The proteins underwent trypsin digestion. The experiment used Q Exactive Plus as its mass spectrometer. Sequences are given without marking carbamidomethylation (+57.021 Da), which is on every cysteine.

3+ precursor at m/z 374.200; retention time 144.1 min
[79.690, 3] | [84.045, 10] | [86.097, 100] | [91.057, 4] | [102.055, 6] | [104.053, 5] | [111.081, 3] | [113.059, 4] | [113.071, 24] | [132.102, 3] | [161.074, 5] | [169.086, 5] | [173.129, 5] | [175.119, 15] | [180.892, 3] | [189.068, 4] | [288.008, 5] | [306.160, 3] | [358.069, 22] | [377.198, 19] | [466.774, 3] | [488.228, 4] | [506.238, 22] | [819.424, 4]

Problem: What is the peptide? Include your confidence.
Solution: GMISLLEAMR (99%)

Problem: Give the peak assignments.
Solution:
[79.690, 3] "?" | [84.045, 10] "immonium E-H2O" | [86.097, 100] "immonium L/I" | [91.057, 4] "?" | [102.055, 6] "immonium E" | [104.053, 5] "immonium M" | [111.081, 3] "?" | [113.059, 4] "?" | [113.071, 24] "?" | [132.102, 3] "?" | [161.074, 5] "a2" | [169.086, 5] "?" | [173.129, 5] "?" | [175.119, 15] "y1" | [180.892, 3] "?" | [189.068, 4] "b2" | [288.008, 5] "?" | [306.160, 3] "y2" | [358.069, 22] "?" | [377.198, 19] "y3" | [466.774, 3] "y8²⁺" | [488.228, 4] "y4-H2O" | [506.238, 22] "y4" | [819.424, 4] "y7"

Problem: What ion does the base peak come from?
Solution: The ion observed at m/z 86.097 is immonium L/I. It represents the immonium ion of leucine or isoleucine.

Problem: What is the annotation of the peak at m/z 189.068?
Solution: The signal at m/z 189.068 is annotated b2: the first 2 residues (GM), charge 1+.

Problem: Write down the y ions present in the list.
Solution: y1, y2, y3, y4, y7 and y8.